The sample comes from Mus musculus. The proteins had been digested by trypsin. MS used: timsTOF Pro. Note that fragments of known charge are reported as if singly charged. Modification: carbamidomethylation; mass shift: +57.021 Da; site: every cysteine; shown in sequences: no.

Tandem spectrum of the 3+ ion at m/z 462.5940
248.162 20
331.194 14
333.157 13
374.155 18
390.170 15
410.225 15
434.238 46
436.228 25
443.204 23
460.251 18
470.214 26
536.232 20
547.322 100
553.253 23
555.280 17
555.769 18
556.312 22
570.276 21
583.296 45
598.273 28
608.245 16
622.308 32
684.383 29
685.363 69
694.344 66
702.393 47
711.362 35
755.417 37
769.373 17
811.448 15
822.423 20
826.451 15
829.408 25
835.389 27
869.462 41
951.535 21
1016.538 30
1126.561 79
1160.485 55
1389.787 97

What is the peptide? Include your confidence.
{"KIQFNAHIWTK": 0.99}

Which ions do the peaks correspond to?
- 248.162: y2+
- 333.157: int FNA
- 434.238: y3+
- 436.228: int NAHI
- 470.214: int FNAH
- 547.322: y4+
- 684.383: y5+
- 685.363: b6-NH3+
- 702.393: b6+
- 755.417: y6+
- 822.423: b7-NH3+
- 869.462: y7+
- 1016.538: y8+
- 1126.561: y9-H2O+

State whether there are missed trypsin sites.
1, on the C-terminal side of K1.

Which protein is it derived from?
Oxysterol-binding protein-related protein 9 (Osbpl9, A2A8Z1), residues 516 to 526.

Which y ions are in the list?
y2, y3, y4, y5, y6, y7 and y8.